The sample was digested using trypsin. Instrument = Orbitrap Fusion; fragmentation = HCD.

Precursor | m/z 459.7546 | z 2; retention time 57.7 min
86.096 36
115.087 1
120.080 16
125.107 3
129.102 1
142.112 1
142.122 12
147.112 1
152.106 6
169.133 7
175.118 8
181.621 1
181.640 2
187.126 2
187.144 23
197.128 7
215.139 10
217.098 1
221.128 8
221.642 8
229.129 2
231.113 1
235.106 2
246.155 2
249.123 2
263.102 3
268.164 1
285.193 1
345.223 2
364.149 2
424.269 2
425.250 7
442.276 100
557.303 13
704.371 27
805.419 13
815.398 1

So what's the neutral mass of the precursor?
917.495 Da, the result of (m/z minus 1.00728) times 2.

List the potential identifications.
#1 LTFDPVAR (prob. 0.99)

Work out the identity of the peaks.
y4+	442.276
imm(L/I)	86.096
y6+	704.371
a2+	187.144
imm(F)	120.080
y5+	557.303
y7+	805.419
b2+	215.139
y1+	175.118
int TF-CO	221.128
y4++	221.642
y4-NH3+	425.250
b2-H2O+	197.128
int FD	263.102
int TF	249.123
int FD-CO	235.106
int TFD	364.149
y2+	246.155
y3+	345.223
y2-NH3+	229.129
y4-H2O+	424.269
int PVA	268.164
int TF-H2O	231.113

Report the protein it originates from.
Delta(8)-fatty-acid desaturase 1 (SLD1, Q9ZRP7), residues 238 to 245.

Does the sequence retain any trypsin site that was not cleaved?
None.

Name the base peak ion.
The ion observed at m/z 442.276 is y4+. It represents the last 4 residues (PVAR), charge 1+.